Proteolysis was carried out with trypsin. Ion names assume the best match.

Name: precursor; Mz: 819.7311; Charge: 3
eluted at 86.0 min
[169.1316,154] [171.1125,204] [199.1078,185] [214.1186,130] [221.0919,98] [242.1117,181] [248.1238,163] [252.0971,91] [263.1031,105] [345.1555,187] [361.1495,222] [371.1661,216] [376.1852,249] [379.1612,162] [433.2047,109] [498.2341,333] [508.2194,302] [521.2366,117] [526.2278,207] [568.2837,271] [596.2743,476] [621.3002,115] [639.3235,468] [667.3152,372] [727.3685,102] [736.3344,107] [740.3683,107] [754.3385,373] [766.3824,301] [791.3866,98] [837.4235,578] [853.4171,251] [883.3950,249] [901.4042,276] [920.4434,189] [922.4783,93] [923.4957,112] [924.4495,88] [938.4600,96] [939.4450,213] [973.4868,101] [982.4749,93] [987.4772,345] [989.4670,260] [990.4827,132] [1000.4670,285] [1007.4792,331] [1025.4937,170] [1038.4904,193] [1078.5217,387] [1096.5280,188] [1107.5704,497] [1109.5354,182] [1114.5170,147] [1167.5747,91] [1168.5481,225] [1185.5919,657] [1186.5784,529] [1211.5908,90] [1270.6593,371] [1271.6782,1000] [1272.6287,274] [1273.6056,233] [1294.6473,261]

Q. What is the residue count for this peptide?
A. It has 24 residues.

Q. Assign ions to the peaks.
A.
- 248.1238: y(3)
- 727.3685: y(8)
- 987.4772: y(10)
- 1185.5919: y(12)
- 1272.6287: y(13)
- 379.1612: b(4)
- 526.2278: b(5)
- 639.3235: b(6)
- 754.3385: b(7)
- 901.4042: b(8)
- 1000.4670: b(9)
- 1114.5170: b(10)
- 1167.5747: y(12)-H2O
- 361.1495: b(4)-H2O
- 508.2194: b(5)-H2O
- 621.3002: b(6)-H2O
- 736.3344: b(7)-H2O
- 883.3950: b(8)-H2O
- 982.4749: b(9)-H2O
- 1096.5280: b(10)-H2O
- 1168.5481: b(11)-NH3
- 498.2341: a(5)
- 376.1852: int. FLD
- 433.2047: int. GFLD
- 568.2837: int. PYHAV
- 667.3152: int. PTPYHA

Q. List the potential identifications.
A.
  SAYGFLDFVNASPTPYHAVATSAA	99%

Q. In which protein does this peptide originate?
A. aspartyl aminopeptidase (SMACR_08078, A0A8S8ZSI8), residues 56 to 79.

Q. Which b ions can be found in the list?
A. b4, b5, b6, b7, b8, b9 and b10.